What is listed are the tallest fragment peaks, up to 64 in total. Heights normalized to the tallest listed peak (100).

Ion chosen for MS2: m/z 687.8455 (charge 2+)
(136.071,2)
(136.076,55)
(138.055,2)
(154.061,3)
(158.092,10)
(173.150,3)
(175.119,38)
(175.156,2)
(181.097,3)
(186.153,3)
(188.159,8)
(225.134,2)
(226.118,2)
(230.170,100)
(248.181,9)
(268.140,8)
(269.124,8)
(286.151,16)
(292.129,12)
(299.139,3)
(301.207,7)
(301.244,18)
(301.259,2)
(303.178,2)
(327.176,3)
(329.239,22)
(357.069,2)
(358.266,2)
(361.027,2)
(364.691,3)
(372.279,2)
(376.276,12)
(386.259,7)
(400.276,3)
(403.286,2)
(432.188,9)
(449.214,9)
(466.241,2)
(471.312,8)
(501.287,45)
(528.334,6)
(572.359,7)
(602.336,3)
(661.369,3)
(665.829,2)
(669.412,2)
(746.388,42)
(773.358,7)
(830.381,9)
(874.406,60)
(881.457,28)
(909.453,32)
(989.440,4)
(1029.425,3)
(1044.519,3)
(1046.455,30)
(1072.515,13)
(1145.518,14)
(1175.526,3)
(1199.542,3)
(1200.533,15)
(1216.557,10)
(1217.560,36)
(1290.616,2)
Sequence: [TMT6plex]-VGDTSGYYQR
How sure: secure
Other candidates: none found
PTMs: a TMT 6/10/11-plex tag on the N-terminus; Molecular formula: C57[13C]4H92N15[15N]O20; Theoretical neutral mass: 1373.6778 Da; Error: -1.0 ppm; Bonds covered: 8 of 9; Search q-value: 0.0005; Protein match: Annexin A5 (ANXA5, P08758); Protein positions: 142-151; Protein's organism: Homo sapiens; Observed mass: 1373.676 Da; Cleavage: one end was not made by the enzyme
Marked peaks:
136.076  immonium Y
158.092  y1-NH3
175.119  y1
230.170  cleaved tag
286.151  y2-NH3
292.129  int. YQ
301.244  a1
303.178  y2
329.239  b1
358.266  a2
386.259  b2
449.214  y3-NH3
466.241  y3
501.287  b3
602.336  b4
746.388  b6
773.358  y6
874.406  y7
881.457  a7
909.453  b7
989.440  y8
1029.425  y9-NH3
1044.519  a8
1046.455  y9
1072.515  b8

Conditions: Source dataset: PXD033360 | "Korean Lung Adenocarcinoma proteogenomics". Sample organism: Homo sapiens. Sample details: material: lung tissue; clinical group: never-smoker lung adenocarcinoma without EGFR or ALK alteration; extract: tryptic peptides, high-pH reversed-phase fraction, global proteome; fraction: 8. The peptides result from digestion with trypsin. Run on Q Exactive, fragmented with HCD.